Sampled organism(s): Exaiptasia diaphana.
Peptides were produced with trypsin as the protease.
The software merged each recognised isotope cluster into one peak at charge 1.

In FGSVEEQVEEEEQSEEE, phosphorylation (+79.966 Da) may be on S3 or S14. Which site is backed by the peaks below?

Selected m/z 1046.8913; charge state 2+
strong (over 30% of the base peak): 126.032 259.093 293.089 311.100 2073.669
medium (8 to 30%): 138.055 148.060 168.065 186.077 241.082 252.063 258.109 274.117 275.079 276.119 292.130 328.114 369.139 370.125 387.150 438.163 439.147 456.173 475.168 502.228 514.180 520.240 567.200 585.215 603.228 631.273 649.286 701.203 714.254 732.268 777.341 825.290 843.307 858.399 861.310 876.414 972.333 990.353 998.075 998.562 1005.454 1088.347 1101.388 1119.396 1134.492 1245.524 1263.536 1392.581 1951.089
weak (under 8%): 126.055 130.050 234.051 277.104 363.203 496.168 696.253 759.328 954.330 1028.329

S14 fits b7 at 777.341, b8 at 876.414 and b9 at 1005.454; the alternative, S3, fails to. Position of the modification: S14. Written out: FGSVEEQVEEEEQS[Phospho]EEE.

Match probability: 99%
Interpreted peaks: [(130.050, "y1-H2O"), (148.060, "y1"), (258.109, "internal EQ"), (259.093, "y2-H2O"), (274.117, "b3-H2O"), (277.104, "y2"), (292.130, "b3"), (369.139, "internal EEQ-H2O"), (387.150, "internal EEQ"), (475.168, "y4-H3PO4"), (502.228, "b5-H2O"), (520.240, "b5"), (603.228, "y5-H3PO4"), (631.273, "b6-H2O"), (649.286, "b6"), (701.203, "y5"), (732.268, "y6-H3PO4"), (759.328, "b7-H2O"), (777.341, "b7"), (858.399, "b8-H2O"), (861.310, "y7-H3PO4"), (876.414, "b8"), (990.353, "y8-H3PO4"), (1005.454, "b9"), (1088.347, "y8"), (1119.396, "y9-H3PO4"), (1134.492, "b10"), (1245.524, "b11-H2O"), (1263.536, "b11"), (1392.581, "b12")]